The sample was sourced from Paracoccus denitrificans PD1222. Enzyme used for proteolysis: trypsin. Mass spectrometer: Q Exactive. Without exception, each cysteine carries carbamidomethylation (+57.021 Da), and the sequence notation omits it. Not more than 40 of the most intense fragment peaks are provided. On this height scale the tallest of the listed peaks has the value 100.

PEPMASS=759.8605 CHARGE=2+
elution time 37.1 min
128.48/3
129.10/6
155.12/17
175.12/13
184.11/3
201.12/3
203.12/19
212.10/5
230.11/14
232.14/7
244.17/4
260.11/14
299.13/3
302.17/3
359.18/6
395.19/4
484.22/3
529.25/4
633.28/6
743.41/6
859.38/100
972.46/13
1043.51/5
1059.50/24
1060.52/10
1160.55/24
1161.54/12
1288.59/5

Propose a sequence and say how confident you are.
VMQTSLPEAEEER
P(correct): 99%

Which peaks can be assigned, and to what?
175.12 y1; 201.12 int. SL; 203.12 a2; 212.10 int. QT-H2O; 230.11 int. QT; 260.11 int. MQ; 302.17 int. TSL; 359.18 b3; 529.25 b5-H2O; 633.28 y5; 859.38 y7; 972.46 y8; 1059.50 y9; 1160.55 y10; 1288.59 y11